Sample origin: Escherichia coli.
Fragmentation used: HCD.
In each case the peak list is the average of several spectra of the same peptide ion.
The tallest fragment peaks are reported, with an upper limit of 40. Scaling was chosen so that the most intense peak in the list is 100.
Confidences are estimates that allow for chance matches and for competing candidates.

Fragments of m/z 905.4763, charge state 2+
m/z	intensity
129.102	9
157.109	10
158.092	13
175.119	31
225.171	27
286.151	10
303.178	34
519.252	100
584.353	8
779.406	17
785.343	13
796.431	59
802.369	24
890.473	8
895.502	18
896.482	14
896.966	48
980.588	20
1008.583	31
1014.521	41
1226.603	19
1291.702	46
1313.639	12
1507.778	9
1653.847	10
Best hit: RIVQSPDVIPADSEAGR, very high
Modifications: none
Molecular formula: C76H128N24O27
Share of listed intensity explained: 91%
From protein: Protein YdgH (ydgH, P76177)
Taxon: Escherichia coli
Annotation:
129.102	9	none
157.109	10	y1-H2O
158.092	13	y1-NH3
175.119	31	y1
225.171	27	none
286.151	10	y3-NH3
303.178	34	y3
519.252	100	y5
584.353	8	b5
779.406	17	b7-NH3
785.343	13	y8-NH3
796.431	59	b7
802.369	24	y8
890.473	8	none
895.502	18	b8
896.482	14	none
896.966	48	parent-NH3++
980.588	20	a9
1008.583	31	b9
1014.521	41	y10
1226.603	19	y12
1291.702	46	b12
1313.639	12	y13
1507.778	9	b14
1653.847	10	y16